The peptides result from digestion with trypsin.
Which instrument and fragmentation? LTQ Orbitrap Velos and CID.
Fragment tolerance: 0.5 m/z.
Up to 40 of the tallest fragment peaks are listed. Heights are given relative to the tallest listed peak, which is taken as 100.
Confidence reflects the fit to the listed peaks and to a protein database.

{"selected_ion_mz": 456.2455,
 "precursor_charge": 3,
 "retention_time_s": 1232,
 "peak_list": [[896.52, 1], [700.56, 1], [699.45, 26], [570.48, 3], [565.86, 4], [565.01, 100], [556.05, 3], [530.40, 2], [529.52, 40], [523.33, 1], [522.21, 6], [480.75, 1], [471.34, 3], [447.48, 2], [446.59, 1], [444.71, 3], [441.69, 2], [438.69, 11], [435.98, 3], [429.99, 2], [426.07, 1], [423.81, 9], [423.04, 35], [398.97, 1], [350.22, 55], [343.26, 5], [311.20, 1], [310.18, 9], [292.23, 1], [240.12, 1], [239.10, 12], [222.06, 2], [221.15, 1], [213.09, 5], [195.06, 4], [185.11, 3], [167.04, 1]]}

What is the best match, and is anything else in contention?
THAPDFQVKPAR 99%

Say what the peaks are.
b2 at 239.10; b3 at 310.18; y3 at 343.26; y7^2 or y11^3 at 423.04; y4 at 471.34; b5 at 522.21; b5+i at 523.33; y9^2 at 529.52; y10-H2O^2 at 556.05; y10^2 at 565.01; y5 at 570.48

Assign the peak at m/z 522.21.
m/z 522.21: b5, the first 5 residues (THAPD), charge 1+.

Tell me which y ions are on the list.
y3, y4, y5, y9 and y10.